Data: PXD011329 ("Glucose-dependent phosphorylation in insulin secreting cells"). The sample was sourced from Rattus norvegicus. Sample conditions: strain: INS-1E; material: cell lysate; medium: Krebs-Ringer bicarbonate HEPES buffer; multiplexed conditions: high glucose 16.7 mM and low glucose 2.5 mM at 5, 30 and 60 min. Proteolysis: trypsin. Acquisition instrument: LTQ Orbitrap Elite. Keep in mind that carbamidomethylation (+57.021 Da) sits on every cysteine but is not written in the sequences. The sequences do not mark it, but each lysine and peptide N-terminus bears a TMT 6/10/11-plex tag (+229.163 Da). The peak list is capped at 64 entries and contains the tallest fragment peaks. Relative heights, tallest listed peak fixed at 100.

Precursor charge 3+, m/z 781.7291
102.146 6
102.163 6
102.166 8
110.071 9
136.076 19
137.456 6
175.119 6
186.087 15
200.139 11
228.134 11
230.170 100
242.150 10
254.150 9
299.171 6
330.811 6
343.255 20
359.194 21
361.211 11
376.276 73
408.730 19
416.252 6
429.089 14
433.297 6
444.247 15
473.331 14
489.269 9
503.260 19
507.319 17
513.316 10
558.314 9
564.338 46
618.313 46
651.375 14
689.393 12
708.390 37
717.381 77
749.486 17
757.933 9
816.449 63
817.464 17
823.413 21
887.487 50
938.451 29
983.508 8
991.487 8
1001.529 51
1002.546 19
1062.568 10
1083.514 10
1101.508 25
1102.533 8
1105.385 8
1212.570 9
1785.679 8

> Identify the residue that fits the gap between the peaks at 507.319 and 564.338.
The gap comes to 57.019. The residue that fits is glycine (G), residue mass 57.021.

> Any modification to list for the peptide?
The answer is no.

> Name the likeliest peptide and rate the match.
MQEVVANLQYDDGSGMK
Conf.: firm, 99%

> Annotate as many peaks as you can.
376.276 is y1 +K | 507.319 is y2 +M | 564.338 is y3 +G | 651.375 is y4 +S | 708.390 is y5 +G | 823.413 is y6 +D | 938.451 is y7 +D | 1101.508 is y8 +Y | 361.211 is b1 +M | 489.269 is b2 +Q | 618.313 is b3 +E | 717.381 is b4 +V | 816.449 is b5 +V | 887.487 is b6 +A | 1001.529 is b7 +N | 186.087 is int. AN | 200.139 is int. NL-28 | 228.134 is int. NL | 242.150 is int. LQ | 299.171 is int. ANL | 136.076 is imm. Y | 230.170 is intact tag

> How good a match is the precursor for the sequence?
Taking 781.7290 as the calculated m/z, the error equals +0.1 ppm.

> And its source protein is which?
DNA damage-binding protein 1 (Ddb1, Q9ESW0), residues 1105 to 1121.